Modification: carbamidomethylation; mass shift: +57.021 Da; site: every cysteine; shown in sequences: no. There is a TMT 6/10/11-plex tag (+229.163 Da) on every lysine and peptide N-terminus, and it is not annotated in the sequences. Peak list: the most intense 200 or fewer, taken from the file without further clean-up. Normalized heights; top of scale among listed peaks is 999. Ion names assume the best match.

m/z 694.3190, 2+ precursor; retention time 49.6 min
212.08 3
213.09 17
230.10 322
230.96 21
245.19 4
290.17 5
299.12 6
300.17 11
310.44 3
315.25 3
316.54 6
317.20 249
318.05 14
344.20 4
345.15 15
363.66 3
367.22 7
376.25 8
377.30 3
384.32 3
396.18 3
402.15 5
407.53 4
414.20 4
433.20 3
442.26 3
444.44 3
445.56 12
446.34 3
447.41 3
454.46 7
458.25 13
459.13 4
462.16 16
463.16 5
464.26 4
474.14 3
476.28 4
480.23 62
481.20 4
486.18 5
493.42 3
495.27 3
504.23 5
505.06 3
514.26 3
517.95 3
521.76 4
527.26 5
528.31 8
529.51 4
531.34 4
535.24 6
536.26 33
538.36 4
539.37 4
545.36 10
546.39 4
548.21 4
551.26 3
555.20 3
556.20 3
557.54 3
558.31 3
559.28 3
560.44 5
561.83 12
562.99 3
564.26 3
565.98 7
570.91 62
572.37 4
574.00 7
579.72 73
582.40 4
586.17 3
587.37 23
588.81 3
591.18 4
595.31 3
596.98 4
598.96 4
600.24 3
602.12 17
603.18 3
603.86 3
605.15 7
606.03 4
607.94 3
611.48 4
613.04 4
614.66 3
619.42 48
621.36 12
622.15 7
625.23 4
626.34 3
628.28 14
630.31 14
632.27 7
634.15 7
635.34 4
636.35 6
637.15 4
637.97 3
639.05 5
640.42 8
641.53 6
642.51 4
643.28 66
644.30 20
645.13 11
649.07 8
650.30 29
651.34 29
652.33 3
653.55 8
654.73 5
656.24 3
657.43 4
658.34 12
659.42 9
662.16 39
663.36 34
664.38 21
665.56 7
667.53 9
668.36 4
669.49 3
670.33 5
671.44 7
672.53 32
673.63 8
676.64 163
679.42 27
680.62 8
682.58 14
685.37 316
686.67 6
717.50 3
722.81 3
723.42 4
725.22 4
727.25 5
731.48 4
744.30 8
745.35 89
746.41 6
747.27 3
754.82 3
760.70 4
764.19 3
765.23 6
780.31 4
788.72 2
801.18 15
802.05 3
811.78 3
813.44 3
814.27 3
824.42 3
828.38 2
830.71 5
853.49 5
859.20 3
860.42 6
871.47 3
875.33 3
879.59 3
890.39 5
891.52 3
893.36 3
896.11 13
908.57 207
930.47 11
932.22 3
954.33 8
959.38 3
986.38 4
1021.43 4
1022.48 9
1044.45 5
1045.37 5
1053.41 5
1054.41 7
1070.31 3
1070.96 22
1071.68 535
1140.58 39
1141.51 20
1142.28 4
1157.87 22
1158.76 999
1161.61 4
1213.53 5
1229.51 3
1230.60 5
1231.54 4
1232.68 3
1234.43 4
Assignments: 230.10 y2 +PN, 317.20 y3 +S, 480.23 y4 +Y, 643.28 y5 +Y, 587.37 b3 +NNE, 745.35 b5 +GT, 908.57 b6 +Y, 1071.68 b7 +Y, 1158.76 b8 +S, 1140.58 b8-H2O, 685.37 precursor-H2O^2, 481.20 y4 iso1, 746.41 b5 iso1
Peptide candidates:
#1 NNEGTYYSPN (0.99)
Elemental formula: C57[13C]4H87N14[15N]O22
Share of listed intensity explained: 65%
Backbone bonds with an ion: 5 of 9
From protein: Ceruloplasmin (CP, P00450)
Location: 485-494
Species: Homo sapiens
Cleavage: one end was not made by the enzyme
Order taken from the database: N1-E3, G4-T5, P9-N10

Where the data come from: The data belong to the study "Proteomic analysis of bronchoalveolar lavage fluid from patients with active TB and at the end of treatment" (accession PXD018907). The sample material stems from Homo sapiens. Exploratory study of the host proteome in bronchoalveolar lavage fluid supernatant from tuberculosis patients, comparing active pretreatment TB cases with clinically cured patients at the end of standard 6-month therapy (one of whom later relapsed). All ten patient samples were multiplexed in a single TMT 10-plex set and fractionated into 10 fractions before LC-MS. Experimental condition: material: bronchoalveolar lavage fluid supernatant; mixed groups: active TB pretreatment and end of treatment in one TMT set; extract: albumin and IgG depleted, C18 StageTip fractionated peptides; fraction: fraction 1. Protein cleavage by trypsin. The mass spectrometer used was Orbitrap Fusion Lumos, with CID as the fragmentation method. Expect fragment mass errors of up to 0.5 m/z.